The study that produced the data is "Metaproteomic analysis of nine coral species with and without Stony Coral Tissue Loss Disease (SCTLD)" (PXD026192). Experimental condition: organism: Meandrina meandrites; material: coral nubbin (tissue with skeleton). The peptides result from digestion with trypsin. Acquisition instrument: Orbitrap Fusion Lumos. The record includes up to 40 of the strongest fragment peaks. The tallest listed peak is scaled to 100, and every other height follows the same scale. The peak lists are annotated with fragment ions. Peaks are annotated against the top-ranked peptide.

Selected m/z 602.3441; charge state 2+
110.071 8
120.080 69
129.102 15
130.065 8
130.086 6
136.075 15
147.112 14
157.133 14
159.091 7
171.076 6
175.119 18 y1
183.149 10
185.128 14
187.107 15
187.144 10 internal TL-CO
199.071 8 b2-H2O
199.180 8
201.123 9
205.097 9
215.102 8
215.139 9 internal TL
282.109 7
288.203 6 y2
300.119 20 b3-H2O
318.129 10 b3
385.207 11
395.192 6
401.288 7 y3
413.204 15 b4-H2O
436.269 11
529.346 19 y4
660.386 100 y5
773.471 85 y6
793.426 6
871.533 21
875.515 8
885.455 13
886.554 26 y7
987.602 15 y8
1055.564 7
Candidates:
  ESTLIMQLLR 99%
Modifications: none
Calculated mass: 1202.6693 Da
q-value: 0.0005
Neutral mass: 1202.674 Da